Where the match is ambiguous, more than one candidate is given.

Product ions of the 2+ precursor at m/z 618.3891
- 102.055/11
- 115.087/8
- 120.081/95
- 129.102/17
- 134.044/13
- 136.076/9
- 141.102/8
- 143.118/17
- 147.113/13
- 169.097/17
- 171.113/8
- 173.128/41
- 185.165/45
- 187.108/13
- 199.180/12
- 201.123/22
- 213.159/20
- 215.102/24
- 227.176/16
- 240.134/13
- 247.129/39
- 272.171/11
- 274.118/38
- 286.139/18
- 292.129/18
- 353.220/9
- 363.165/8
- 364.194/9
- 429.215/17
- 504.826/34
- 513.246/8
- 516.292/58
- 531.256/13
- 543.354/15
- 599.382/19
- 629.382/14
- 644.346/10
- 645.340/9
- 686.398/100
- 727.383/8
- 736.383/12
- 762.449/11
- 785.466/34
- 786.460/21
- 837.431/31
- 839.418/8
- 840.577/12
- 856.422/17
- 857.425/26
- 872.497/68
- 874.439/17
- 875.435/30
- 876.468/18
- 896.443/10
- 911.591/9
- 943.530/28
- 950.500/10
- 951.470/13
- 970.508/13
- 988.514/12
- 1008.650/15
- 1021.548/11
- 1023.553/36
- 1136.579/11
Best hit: GAVPAALIPVSIK, 90%
PTMs: none; Molecular formula: C58H102N14O15; Precursor error: -1.0 ppm; Bonds covered: 4 of 12; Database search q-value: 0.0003; Source protein: Putative beta-lactamase-inhibitor-like PepSY-like domain-containing protein (DW712_03975, A0A412PG18); Residues: 88-100; Neutral mass: 1234.764 Da; Stretches of unproven order: G1-V3, A5-I8, P9-I12
Ions assigned:
129.102,y1-18
147.113,y1
504.826,y10(2+)
543.354,y5
911.591,y9
1008.650,y10

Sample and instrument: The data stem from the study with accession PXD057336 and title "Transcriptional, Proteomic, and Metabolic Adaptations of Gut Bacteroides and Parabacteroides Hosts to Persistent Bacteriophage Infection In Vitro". Proteins were subjected to digestion with trypsin. Acquisition details: instrument Orbitrap Exploris 480, fragmentation HCD.